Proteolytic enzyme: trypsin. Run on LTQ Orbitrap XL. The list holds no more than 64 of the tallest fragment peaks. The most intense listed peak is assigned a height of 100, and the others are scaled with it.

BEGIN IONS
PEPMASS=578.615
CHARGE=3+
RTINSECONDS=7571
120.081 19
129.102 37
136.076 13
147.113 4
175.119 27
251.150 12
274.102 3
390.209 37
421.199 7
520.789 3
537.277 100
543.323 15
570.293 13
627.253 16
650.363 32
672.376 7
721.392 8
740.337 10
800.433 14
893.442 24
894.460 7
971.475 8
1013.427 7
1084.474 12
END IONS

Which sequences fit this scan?
LHSEC(cam)LTGDALFSQR [secure]

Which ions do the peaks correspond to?
y4	537.277
y3	390.209
y5	650.363
y1	175.119
y8	893.442
F immonium	120.081
b5	627.253
b2	251.150
b10	1084.474
b6	740.337
y6	721.392
b7^2+	421.199
b9	1013.427
int TGD	274.102

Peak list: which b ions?
b2, b5, b6, b7, b9 and b10.

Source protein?
GTP cyclohydrolase-2 (ribA, Q88QH1), residues 50 to 64.

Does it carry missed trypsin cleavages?
None present.